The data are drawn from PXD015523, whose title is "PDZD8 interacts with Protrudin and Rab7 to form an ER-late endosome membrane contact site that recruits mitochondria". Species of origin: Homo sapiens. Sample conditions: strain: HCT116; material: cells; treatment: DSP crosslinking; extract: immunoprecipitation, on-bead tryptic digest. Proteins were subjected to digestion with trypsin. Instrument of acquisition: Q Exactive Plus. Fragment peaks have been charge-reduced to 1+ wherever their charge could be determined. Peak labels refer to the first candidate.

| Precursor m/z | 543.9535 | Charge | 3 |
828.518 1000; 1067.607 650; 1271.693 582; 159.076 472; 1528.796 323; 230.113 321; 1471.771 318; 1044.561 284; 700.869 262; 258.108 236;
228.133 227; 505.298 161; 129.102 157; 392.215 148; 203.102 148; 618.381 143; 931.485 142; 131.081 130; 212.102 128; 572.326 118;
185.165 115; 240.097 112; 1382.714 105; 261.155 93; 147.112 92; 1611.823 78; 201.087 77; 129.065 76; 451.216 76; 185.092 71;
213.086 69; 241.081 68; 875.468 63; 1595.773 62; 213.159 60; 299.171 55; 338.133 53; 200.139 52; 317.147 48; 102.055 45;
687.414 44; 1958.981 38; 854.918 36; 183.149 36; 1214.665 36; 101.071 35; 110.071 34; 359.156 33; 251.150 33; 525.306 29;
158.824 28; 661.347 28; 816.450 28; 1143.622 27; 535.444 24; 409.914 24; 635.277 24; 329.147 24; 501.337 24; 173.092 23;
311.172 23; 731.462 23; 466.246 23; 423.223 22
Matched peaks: 147.112: y1 | 261.155: y2 | 131.081: y2 2+ | 687.414: y6 | 816.450: y7 | 931.485: y8 | 466.246: y8 2+ | 1044.561: y9 | 572.326: y10 2+ | 1214.665: y11 | 1271.693: y12 | 700.869: y13 2+ | 1471.771: y14 | 1528.796: y15 | 159.076: b2 | 230.113: b3 | 359.156: b4 | 129.102: y1-H2O | 1382.714: y13-H2O | 212.102: b3-H2O | 101.071: int. GA-CO | 129.065: int. GA | 173.092: int. AE-CO | 185.165: int. VL-CO | 200.139: int. AK | 201.087: int. AE | 213.159: int. VL | 228.133: int. NI | 240.097: int. GAE-H2O | 258.108: int. GAE | 329.147: int. AEGA | 102.055: imm(E)
Proposed peptide: TGAEGAVLDEAKNINK
Match probability: 99%
Modified residues: none; Chemical formula: C68H116N20O26; Monoisotopic mass: 1628.8370 Da; Matched intensity: 59%; Backbone bonds with an ion: 12 of 15; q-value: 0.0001